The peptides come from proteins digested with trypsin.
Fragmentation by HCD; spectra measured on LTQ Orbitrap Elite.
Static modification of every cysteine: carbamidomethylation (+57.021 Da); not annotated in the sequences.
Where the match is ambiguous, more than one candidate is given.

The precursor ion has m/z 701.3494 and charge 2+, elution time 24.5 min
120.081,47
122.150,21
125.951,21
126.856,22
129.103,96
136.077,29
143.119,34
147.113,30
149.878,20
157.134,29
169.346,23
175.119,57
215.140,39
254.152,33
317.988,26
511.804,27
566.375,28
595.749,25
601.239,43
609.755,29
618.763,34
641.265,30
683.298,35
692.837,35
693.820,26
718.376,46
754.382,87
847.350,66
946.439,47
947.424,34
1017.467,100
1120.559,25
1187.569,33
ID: LTGIAVDNDADAAR, 90%
PTMs: none
Formula: C57H96N18O23
Monoisotopic mass: 1400.6896 Da
Observed mass: 1400.684 Da
Order taken from the database: L1-T2, G3-I4, D7-A13
Matched peaks:
120.081,47 (?)
122.150,21 (?)
125.951,21 (?)
126.856,22 (?)
129.103,96 (?)
136.077,29 (?)
143.119,34 (?)
147.113,30 (?)
149.878,20 (?)
157.134,29 (?)
169.346,23 (?)
175.119,57 (y1)
215.140,39 (b2)
254.152,33 (b3-H2O)
317.988,26 (?)
511.804,27 (?)
566.375,28 (?)
595.749,25 (?)
601.239,43 (?)
609.755,29 (?)
618.763,34 (?)
641.265,30 (?)
683.298,35 (?)
692.837,35 (prec-NH3²⁺)
693.820,26 (?)
718.376,46 (?)
754.382,87 (?)
847.350,66 (y8)
946.439,47 (y9)
947.424,34 (?)
1017.467,100 (y10)
1120.559,25 (?)
1187.569,33 (y12)